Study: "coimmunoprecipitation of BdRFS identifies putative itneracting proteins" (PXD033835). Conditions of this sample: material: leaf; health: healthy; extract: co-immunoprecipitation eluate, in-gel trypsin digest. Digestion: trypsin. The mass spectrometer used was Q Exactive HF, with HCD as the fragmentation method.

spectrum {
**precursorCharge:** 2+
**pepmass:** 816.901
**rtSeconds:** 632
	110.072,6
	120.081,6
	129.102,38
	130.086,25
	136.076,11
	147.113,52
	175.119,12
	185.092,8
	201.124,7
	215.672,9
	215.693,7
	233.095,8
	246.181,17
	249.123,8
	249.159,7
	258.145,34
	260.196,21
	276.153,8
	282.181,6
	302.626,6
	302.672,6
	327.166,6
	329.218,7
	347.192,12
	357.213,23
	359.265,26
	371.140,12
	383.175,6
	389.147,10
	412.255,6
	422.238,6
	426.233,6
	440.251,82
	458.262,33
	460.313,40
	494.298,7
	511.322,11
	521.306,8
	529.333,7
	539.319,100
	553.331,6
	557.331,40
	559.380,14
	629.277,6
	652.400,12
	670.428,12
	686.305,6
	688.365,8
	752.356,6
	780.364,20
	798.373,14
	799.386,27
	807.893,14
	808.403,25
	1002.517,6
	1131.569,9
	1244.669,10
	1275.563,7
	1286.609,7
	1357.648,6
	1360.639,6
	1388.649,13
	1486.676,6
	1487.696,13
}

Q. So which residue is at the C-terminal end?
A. K, lysine.

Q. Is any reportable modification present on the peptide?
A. Modifications to report: none.

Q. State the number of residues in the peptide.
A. 13 amino acid residues.

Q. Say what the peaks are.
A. y1 (147.113), y2 (276.153), y3 (347.192), y8 (1002.517), y9 (1131.569), y10 (1244.669), b3 (389.147), b10 (1286.609), b11 (1357.648), b12 (1486.676), y1-H2O (129.102), y1-NH3 (130.086), y2-H2O (258.145), b3-H2O (371.140), a2 (233.095), p-H2O++ (807.893)

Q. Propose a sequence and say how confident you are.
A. EMQLEQERIEAEK - high, 99%

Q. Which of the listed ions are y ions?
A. y1, y2, y3, y8, y9 and y10.

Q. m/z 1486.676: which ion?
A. Ion b12 is the peak at m/z 1486.676: the first 12 residues (EMQLEQERIEAE), charge 1+.